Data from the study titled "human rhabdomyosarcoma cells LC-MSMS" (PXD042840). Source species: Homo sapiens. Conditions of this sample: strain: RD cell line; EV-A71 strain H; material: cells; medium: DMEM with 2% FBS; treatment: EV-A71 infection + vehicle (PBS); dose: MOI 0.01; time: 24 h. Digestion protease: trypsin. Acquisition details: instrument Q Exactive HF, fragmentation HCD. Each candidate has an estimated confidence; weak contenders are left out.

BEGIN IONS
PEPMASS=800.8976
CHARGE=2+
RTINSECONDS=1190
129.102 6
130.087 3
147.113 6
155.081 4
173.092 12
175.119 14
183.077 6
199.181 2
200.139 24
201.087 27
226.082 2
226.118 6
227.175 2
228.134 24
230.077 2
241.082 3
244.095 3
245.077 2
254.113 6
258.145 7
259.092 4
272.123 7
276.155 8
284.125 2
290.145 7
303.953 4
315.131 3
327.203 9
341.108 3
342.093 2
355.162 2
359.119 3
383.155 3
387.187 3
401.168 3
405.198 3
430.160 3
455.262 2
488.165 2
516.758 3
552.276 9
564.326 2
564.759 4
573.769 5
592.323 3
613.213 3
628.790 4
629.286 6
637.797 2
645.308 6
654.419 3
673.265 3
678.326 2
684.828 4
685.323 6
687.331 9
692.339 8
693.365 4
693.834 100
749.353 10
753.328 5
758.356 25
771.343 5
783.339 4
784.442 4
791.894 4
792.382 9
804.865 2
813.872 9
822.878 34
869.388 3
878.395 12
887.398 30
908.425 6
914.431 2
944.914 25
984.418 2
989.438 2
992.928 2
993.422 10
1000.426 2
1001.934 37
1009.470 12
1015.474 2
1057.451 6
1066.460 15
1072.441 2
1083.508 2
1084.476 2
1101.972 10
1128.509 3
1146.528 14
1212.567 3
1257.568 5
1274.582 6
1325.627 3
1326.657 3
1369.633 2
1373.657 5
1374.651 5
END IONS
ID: NIVQHTTDSSLEEK (very high)
PTMs: none; Calculated monoisotopic mass: 1599.7740 Da; Intensity explained: 28%; Backbone bonds with an ion: 9 of 13; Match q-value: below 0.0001; From protein: ESF1 homolog (ESF1, Q9H501); Residues: 171-184; Observed mass: 1599.781 Da; Order not shown by the fragments: N1-I2, T7-S10
Fragment assignments:
147.113: y1
276.155: y2
405.198: y3
908.425: y8
1009.470: y9
1146.528: y10
573.769: y10++
1274.582: y11
637.797: y11++
1373.657: y12
687.331: y12++
228.134: b2
327.203: b3
455.262: b4
592.323: b5
693.365: b6
1083.508: b10
1325.627: b12
129.102: y1-H2O
130.087: y1-NH3
258.145: y2-H2O
387.187: y3-H2O
1128.509: y10-H2O
564.759: y10-H2O++
1257.568: y11-NH3
628.790: y11-H2O++
629.286: y11-NH3++
678.326: y12-H2O++
200.139: a2
564.326: a5
791.894: p-H2O++
792.382: p-NH3++
1374.651: y12 isotope